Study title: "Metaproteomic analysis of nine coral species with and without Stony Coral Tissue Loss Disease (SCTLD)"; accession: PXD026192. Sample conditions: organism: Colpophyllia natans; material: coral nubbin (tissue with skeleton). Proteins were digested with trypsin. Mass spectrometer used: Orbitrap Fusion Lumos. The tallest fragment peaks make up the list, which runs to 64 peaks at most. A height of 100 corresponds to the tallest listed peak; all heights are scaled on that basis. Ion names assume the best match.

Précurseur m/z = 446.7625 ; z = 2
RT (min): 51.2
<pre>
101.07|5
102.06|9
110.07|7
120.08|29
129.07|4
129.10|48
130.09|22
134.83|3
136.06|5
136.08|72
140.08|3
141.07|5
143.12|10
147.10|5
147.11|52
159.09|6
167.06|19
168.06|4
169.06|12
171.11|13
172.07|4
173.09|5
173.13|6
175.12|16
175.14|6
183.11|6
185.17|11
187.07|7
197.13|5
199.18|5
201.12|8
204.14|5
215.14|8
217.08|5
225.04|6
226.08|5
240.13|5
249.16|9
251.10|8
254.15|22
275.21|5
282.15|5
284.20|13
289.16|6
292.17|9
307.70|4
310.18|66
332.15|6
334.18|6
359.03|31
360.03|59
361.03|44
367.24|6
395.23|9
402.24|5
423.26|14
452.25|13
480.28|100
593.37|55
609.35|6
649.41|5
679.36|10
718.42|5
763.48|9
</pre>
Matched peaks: y1 +K = 147.11, y2 +Y = 310.18, y3 +L = 423.26, y4 +G = 480.28, y5 +L = 593.37, y7 +GL = 763.48, b2 +EG = 187.07, y1-H2O = 129.10, y1-NH3 = 130.09, y2-H2O = 292.17, b2-H2O = 169.06, b3-H2O = 282.15, b4-H2O = 395.23, b5-H2O = 452.25, a1 = 102.06, int GL-CO = 143.12, int GL = 171.11, int GLL = 284.20, int GLY = 334.18, imm Y = 136.08
Best match: EGLLGLYK 50% or EGILGLYK 50%
The sequence fits with Ile and with Leu.
Measured neutral mass: 891.510 Da